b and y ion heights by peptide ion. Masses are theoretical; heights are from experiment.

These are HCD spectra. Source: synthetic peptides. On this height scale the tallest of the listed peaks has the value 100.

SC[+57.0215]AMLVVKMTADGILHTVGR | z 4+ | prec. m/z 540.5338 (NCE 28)
[798.948,7.8] = y15²⁺;
[749.414,14.1] = y14²⁺;
[699.880,15.8] = y13²⁺;
[691.365,14.1] = y19³⁺;
[682.399,10.9] = y6;
[654.311,2.4] = b12²⁺;
[638.022,100.0] = y18³⁺;
[635.832,19.3] = y12²⁺;
[614.343,23.5] = y17³⁺;
[570.663,15.7] = y16³⁺;
[570.312,12.1] = y11²⁺;
[569.315,17.2] = y5;
[563.232,1.8] = b5;
[532.968,8.6] = y15³⁺;
[519.788,2.7] = y10²⁺;
[499.945,5.8] = y14³⁺;
[484.270,4.7] = y9²⁺;
[466.922,2.4] = y13³⁺;
[450.148,1.8] = b4;
[432.257,10.7] = y4;
[426.756,12.3] = y8²⁺;
[341.703,7.2] = y6²⁺;
[331.209,1.3] = y3;
[319.107,6.7] = b3;
[285.161,6.5] = y5²⁺;
[248.070,27.3] = b2;
[175.119,2.4] = y1

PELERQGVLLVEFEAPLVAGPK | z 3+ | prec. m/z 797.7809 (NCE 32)
[1363.758,16.0] = b12;
[1256.688,25.3] = y12;
[1234.715,18.3] = b11;
[1157.620,51.2] = y11;
[1135.647,38.0] = b10;
[1028.578,63.2] = y10;
[1022.563,53.7] = b9;
[909.479,40.2] = b8;
[881.509,44.5] = y9;
[752.466,56.8] = y8;
[681.429,85.1] = y7;
[617.861,16.5] = b11²⁺;
[568.327,51.8] = b10²⁺;
[511.785,100.0] = b9²⁺;
[471.293,11.7] = y5;
[455.243,65.7] = b8²⁺;
[405.709,11.7] = b7²⁺;
[372.224,24.8] = y4;
[341.218,19.7] = y7²⁺;
[340.187,12.0] = b3;
[301.187,20.8] = y3;
[244.166,11.6] = y2;
[227.103,21.0] = b2;
[147.113,16.3] = y1

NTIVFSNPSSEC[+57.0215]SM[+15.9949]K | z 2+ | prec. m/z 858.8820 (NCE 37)
[1388.582,5.4] = y12;
[1289.514,11.5] = y11;
[1142.445,7.6] = y10;
[1055.413,7.8] = y9;
[941.370,54.3] = y8;
[844.318,6.5] = y7;
[776.394,1.7] = b7;
[757.286,12.5] = y6;
[670.253,7.6] = y5;
[541.211,24.7] = y4;
[471.189,5.7] = y8²⁺;
[428.250,19.3] = b4;
[381.180,10.6] = y3;
[329.182,80.8] = b3;
[294.148,11.7] = y2;
[216.098,100.0] = b2;
[147.113,5.8] = y1

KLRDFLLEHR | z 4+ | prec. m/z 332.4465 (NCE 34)
[773.467,2.3] = b6;
[667.389,3.4] = y5;
[660.383,2.5] = b5;
[554.305,41.6] = y4;
[543.296,0.6] = y8²⁺;
[513.314,3.3] = b4;
[508.300,0.6] = b8²⁺;
[441.220,60.4] = y3;
[400.228,2.2] = y9³⁺;
[398.287,0.7] = b3;
[387.237,3.7] = b6²⁺;
[362.533,0.7] = y8³⁺;
[334.198,1.8] = y5²⁺;
[330.695,6.3] = b5²⁺;
[312.178,100.0] = y2;
[277.656,7.6] = y4²⁺;
[257.161,3.3] = b4²⁺;
[242.186,0.7] = b2;
[199.647,0.5] = b3²⁺;
[175.119,79.1] = y1;
[156.593,20.3] = y2²⁺

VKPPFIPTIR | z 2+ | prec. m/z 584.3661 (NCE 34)
[940.561,25.1] = y8;
[843.509,27.1] = y7;
[746.456,8.4] = y6;
[599.388,6.7] = y5;
[534.832,0.9] = y9²⁺;
[486.303,17.1] = y4;
[470.784,100.0] = y8²⁺;
[422.258,23.9] = y7²⁺;
[325.223,0.4] = b3;
[228.171,2.7] = b2;
[175.119,7.4] = y1

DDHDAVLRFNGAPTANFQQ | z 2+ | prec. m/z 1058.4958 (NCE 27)
[1969.915,1.2] = b18;
[1841.857,11.5] = b17;
[1748.871,4.7] = y16;
[1694.788,13.8] = b16;
[1633.844,7.1] = y15;
[1580.745,17.8] = b15;
[1562.807,7.1] = y14;
[1509.708,8.5] = b14;
[1463.739,13.1] = y13;
[1408.660,2.7] = b13;
[1350.655,13.3] = y12;
[1311.608,100.0] = b12;
[1240.571,10.7] = b11;
[1194.554,2.8] = y11;
[1183.549,19.2] = b10;
[1069.506,8.5] = b9;
[1047.485,3.5] = y10;
[1000.982,3.1] = y18²⁺;
[985.461,40.2] = b18²⁺;
[943.469,9.6] = y17²⁺;
[933.442,5.4] = y9;
[922.438,17.2] = b8;
[921.432,34.7] = b17²⁺;
[876.421,5.8] = y8;
[847.898,36.2] = b16²⁺;
[805.384,67.8] = y7;
[790.876,11.3] = b15²⁺;
[766.337,10.7] = b7;
[755.358,7.1] = b14²⁺;
[708.331,1.5] = y6;
[704.834,1.9] = b13²⁺;
[656.307,9.6] = b12²⁺;
[653.253,24.4] = b6;
[620.789,0.8] = b11²⁺;
[607.283,7.0] = y5;
[554.184,21.2] = b5;
[536.246,10.4] = y4;
[483.147,21.3] = b4;
[422.203,14.8] = y3;
[368.120,11.0] = b3;
[275.135,23.5] = y2;
[147.076,7.9] = y1

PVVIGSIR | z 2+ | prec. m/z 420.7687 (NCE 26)
[743.477,23.4] = y7;
[644.409,100.0] = y6;
[545.341,43.0] = y5;
[466.302,0.3] = b5;
[432.257,26.2] = y4;
[409.281,1.6] = b4;
[375.235,1.8] = y3;
[296.197,20.0] = b3;
[288.203,0.4] = y2;
[197.128,46.8] = b2;
[175.119,3.8] = y1

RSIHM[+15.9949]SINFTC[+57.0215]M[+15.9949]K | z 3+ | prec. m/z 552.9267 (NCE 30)
[1016.454,18.0] = y8;
[841.435,13.4] = b7;
[816.338,57.0] = y6;
[728.351,14.2] = b6;
[702.295,32.4] = y5;
[602.301,20.4] = b10²⁺;
[555.227,20.8] = y4;
[551.777,17.8] = b9²⁺;
[494.283,68.7] = b4;
[478.243,46.9] = b8²⁺;
[454.179,15.5] = y3;
[421.221,19.4] = b7²⁺;
[364.679,100.0] = b6²⁺;
[357.224,30.6] = b3;
[321.163,59.2] = b5²⁺;
[294.148,11.3] = y2;
[247.645,43.9] = b4²⁺;
[147.113,68.8] = y1

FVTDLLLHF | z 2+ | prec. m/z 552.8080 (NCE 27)
[957.540,8.4] = y8;
[939.530,8.3] = b8;
[858.472,100.0] = y7;
[757.424,12.4] = y6;
[642.397,8.3] = y5;
[529.313,6.1] = y4;
[470.269,4.8] = b8²⁺;
[463.219,1.4] = b4;
[429.740,2.2] = y7²⁺;
[416.229,7.7] = y3;
[348.192,3.2] = b3;
[303.145,24.9] = y2;
[247.144,33.3] = b2;
[166.086,7.3] = y1